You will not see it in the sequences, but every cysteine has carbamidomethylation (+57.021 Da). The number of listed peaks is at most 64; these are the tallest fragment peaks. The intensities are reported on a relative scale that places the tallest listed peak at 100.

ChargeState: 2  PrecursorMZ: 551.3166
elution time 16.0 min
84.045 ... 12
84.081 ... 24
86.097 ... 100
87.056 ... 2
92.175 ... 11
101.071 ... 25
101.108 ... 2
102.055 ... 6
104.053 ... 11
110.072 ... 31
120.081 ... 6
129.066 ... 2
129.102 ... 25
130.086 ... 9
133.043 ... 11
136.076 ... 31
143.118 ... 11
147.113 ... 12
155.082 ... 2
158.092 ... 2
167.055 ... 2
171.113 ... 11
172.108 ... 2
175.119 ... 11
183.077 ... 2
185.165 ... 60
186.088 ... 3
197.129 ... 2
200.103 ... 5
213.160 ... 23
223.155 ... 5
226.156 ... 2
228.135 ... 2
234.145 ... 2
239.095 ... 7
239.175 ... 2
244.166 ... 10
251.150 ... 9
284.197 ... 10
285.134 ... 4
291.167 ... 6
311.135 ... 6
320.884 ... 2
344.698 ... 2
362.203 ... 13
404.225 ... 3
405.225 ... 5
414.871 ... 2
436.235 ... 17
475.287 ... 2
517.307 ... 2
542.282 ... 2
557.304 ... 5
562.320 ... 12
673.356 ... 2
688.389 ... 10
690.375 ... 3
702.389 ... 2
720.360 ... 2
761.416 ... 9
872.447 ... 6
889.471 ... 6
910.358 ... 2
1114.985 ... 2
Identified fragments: imm Q-NH3 = 84.045 | imm K-NH3 = 84.081 | imm L/I = 86.097 | imm Q = 101.071 | imm K = 101.108 | AG internal = 129.066 | y1-H2O = 129.102 | y1-NH3 = 130.086 | y1 = 147.113 | QA-CO internal = 172.108 | a2 = 185.165 | QA internal = 200.103 | b2 = 213.160 | VQ internal = 228.135 | y2 = 234.145 | y3 = 291.167 | y4 = 362.203 | y9-H2O++ = 436.235 | y5 = 475.287 | y6 = 562.320 | y7-NH3 = 673.356 | y7 = 690.375 | y8 = 761.416 | y9-NH3 = 872.447 | y9 = 889.471
Match: LVQAQSLAGSK
Certainty: secure
Calculated mass: 1100.6190 Da
Error: -0.3 ppm
Explained intensity: 60%
Backbone bonds with an ion: 9 of 10
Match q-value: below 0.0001
Taxon: Aliivibrio salmonicida

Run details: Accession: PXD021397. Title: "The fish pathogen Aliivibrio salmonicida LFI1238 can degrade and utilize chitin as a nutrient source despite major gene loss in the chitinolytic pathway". The sample was taken from Aliivibrio salmonicida LFI1238. Sample details: strain: LFI1238; medium: minimal medium with 1% beta-chitin as sole carbon source; time: mid-exponential phase. Proteins were proteolysed with trypsin. Which instrument and fragmentation? Q Exactive and HCD.